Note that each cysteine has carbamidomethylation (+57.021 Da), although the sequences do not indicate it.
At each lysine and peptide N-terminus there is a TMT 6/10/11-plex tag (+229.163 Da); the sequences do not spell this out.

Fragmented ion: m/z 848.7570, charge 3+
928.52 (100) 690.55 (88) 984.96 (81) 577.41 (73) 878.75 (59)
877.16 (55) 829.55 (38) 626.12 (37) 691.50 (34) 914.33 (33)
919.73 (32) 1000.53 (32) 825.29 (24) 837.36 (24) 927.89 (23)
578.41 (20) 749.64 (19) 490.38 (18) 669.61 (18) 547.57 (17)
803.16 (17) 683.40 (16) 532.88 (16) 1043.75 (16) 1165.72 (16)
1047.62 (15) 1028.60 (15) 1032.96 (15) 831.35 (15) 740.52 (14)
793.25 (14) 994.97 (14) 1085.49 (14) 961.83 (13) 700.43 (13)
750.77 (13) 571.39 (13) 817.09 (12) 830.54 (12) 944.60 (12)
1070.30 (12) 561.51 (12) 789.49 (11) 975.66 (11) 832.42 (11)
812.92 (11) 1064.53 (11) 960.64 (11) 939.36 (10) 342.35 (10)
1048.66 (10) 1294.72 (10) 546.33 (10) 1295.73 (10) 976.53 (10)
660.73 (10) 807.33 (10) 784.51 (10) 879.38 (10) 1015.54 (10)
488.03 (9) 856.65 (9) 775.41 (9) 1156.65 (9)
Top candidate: GSTAHFSGFESCSNGVISNK, firm, 99%
Theoretical neutral mass: 2543.2480 Da
Matched intensity: 50%
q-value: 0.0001
Organism: Homo sapiens
Peak identities: 342.35 = b_5^2, 488.03 = b_8^2, 490.38 = y_2, 546.33 = b_4, 561.51 = b_9^2, 577.41 = y_3, 578.41 = y_3 M+1, 626.12 = b_10^2, 669.61 = b_11^2, 683.40 = b_5, 690.55 = y_4, 691.50 = y_4 M+1, 740.52 = b_12-18^2, 749.64 = b_12^2, 789.49 = y_5, 793.25 = b_13^2, 829.55 = y_6-17, 878.75 = b_15^2, 927.89 = b_16^2, 960.64 = y_7, 975.66 = b_17-18^2, 984.96 = b_17^2, 1047.62 = y_8, 1048.66 = y_8 M+1, 1294.72 = y_10, 1295.73 = y_10 M+1

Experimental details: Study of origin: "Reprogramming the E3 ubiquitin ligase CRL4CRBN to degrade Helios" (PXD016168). Organism(s): Homo sapiens. Experimental condition: run type: fraction series; strain: Jurkat; material: cells; health: T-cell acute lymphoblastic leukemia cell line; time: 4 hours; tmt channels: vehicle (DMSO) x3, ALV1 1 µM, ALV2 1 µM; fraction: 10. The sample was digested using trypsin. Recorded with CID fragmentation (instrument: Orbitrap Fusion Lumos). Fragment tolerance: 0.5 m/z.